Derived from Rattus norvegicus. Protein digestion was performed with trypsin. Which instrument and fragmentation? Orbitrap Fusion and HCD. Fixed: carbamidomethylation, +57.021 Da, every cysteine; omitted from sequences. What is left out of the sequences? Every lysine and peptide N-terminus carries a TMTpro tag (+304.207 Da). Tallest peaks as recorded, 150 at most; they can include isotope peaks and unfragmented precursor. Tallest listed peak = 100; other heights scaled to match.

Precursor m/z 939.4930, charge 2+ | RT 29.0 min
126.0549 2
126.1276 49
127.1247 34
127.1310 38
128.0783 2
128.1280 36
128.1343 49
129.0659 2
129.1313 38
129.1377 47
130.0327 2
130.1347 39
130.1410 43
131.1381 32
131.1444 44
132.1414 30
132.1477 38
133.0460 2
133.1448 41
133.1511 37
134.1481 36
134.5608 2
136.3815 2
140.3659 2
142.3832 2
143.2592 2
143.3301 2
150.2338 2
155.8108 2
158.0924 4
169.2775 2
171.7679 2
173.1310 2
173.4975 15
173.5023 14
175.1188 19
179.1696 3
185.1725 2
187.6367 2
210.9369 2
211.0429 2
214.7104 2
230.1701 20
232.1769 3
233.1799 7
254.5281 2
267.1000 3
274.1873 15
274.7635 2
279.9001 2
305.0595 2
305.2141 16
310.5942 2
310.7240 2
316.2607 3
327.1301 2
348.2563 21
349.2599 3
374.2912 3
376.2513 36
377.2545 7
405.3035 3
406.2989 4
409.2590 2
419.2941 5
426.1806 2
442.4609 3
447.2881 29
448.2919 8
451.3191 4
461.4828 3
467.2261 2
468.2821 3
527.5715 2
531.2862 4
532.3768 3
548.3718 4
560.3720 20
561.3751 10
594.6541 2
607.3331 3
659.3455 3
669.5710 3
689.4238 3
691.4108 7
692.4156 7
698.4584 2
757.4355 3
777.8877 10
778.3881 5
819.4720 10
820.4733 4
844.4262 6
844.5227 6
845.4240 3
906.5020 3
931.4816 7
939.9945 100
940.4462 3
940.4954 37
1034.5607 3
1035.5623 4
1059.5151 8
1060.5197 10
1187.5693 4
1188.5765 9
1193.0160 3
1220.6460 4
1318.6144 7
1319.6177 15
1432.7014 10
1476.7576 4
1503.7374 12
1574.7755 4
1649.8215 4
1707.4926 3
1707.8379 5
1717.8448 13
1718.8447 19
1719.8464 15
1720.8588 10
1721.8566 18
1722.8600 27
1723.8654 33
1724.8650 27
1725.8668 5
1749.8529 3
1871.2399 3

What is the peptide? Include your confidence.
AALMQSQGQQQEVR
Confidence: near certain

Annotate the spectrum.
126.1276 reporter; 127.1247 reporter; 127.1310 reporter; 128.1280 reporter; 128.1343 reporter; 129.1313 reporter; 129.1377 reporter; 130.1347 reporter; 130.1410 reporter; 131.1381 reporter; 131.1444 reporter; 132.1414 reporter; 132.1477 reporter; 133.1448 reporter; 133.1511 reporter; 134.1481 reporter; 158.0924 y1-NH3; 175.1188 y1; 274.1873 y2; 305.2141 whole tag; 348.2563 a1; 349.2599 a1 iso1; 376.2513 b1; 377.2545 b1 iso1; 419.2941 a2; 447.2881 b2; 448.2919 b2 iso1; 531.2862 y4; 532.3768 a3; 560.3720 b3; 561.3751 b3 iso1; 659.3455 y5; 691.4108 b4; 819.4720 b5; 820.4733 b5 iso1; 844.4262 y7; 845.4240 y7 iso1; 906.5020 b6; 1034.5607 b7; 1035.5623 b7 iso1; 1059.5151 y9; 1187.5693 y10; 1318.6144 y11

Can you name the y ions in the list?
y1, y2, y4, y5, y7, y9, y10 and y11.

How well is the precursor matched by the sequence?
The calculated m/z comes out at 939.4948, for an error of -1.9 ppm.

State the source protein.
Nuclear mitotic apparatus protein 1 (Numa1, F1LW91), residues 973 to 986.

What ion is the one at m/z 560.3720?
The annotation at m/z 560.3720 is b3, which stands for the first 3 residues (AAL), charge 1+.